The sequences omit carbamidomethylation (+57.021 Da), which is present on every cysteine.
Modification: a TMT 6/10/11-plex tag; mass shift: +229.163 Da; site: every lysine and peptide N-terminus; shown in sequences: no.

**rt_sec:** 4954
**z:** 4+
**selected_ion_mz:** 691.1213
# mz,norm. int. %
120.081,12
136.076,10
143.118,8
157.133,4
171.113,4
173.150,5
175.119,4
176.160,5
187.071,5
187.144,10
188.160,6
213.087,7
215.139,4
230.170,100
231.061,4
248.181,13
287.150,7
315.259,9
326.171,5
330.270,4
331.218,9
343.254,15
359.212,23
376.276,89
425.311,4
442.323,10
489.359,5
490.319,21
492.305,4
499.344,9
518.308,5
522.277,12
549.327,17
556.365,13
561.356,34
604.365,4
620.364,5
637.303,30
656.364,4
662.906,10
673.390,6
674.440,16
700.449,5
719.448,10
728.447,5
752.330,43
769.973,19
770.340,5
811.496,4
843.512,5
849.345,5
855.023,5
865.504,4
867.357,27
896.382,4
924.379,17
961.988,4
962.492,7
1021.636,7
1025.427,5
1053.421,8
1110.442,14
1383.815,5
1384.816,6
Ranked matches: {"EYDDN(+0.98)GEGITIFRPLHLANK": 0.99}
Mass error: +2.6 ppm; Bonds covered: 17 of 19; Order taken from the database: F12-R13, P14-L15
Annotated peaks: 120.081 -> imm F, 136.076 -> imm Y, 143.118 -> internal GI-CO, 171.113 -> internal GI, 187.071 -> internal GE, 187.144 -> internal IT-CO, 215.139 -> internal IT, 230.170 -> tag ion, 231.061 -> internal DD, 331.218 -> a1, 359.212 -> b1, 376.276 -> y1, 490.319 -> y2, 518.308 -> internal TIFR, 522.277 -> b2, 561.356 -> y3, 637.303 -> b3, 662.906 -> y9++, 674.440 -> y4, 719.448 -> y10++, 752.330 -> b4, 769.973 -> y11++, 811.496 -> y5, 849.345 -> b5-H2O, 855.023 -> y13++, 867.357 -> b5, 896.382 -> a6, 924.379 -> b6, 1021.636 -> y7, 1025.427 -> a7, 1053.421 -> b7, 1110.442 -> b8

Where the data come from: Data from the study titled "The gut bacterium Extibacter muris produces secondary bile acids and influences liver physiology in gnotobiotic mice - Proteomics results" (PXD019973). This one is from Mus musculus. Sample conditions: material: liver. For digestion, trypsin was used. Data acquired on Q Exactive HF.